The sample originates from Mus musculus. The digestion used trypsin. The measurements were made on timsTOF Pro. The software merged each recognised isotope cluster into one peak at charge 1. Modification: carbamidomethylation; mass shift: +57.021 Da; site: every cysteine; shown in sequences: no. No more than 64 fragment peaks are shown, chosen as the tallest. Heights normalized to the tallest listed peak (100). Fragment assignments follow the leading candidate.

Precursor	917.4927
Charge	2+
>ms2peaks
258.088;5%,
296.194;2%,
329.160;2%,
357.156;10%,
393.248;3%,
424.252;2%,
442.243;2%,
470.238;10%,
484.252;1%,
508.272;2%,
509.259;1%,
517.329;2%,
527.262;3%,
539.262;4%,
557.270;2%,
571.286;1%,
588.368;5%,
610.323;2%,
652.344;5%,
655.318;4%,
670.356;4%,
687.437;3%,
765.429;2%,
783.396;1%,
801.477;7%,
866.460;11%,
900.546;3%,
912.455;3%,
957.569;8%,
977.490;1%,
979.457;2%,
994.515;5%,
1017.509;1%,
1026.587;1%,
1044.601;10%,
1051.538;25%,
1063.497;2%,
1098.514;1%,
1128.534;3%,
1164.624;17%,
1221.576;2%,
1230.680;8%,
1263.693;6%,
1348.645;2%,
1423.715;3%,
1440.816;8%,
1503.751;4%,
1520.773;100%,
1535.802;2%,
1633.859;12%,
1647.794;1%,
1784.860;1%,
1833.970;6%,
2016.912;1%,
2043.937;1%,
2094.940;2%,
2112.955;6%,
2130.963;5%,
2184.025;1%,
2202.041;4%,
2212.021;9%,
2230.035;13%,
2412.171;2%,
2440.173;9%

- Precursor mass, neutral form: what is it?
  1832.971 Da; that is (m/z − 1.00728) times 2.

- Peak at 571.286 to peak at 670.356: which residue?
  Observed difference: 99.070. Matching residue: valine (V). Residue mass: 99.068.

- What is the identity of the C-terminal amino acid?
  The residue is lysine (K).

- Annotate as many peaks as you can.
  1520.773 = y14 | 1051.538 = y10 | 1164.624 = y11 | 1633.859 = y15 | 866.460 = y8 | 357.156 = internal PCV | 470.238 = internal IPCV | 1833.970 = parent | 1263.693 = y12 | 652.344 = b6-H2O | 994.515 = y9 | 258.088 = internal PC | 1503.751 = y14-NH3 | 655.318 = internal PCVLGQ | 670.356 = b6 | 393.248 = y3 | 527.262 = internal PCVLG | 1423.715 = y13 | 508.272 = y4 | 765.429 = b7-H2O | 296.194 = b3-H2O | 977.490 = y9-NH3 | 571.286 = b5

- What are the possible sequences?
  LSIPCVLGQSGITDFVK [99%]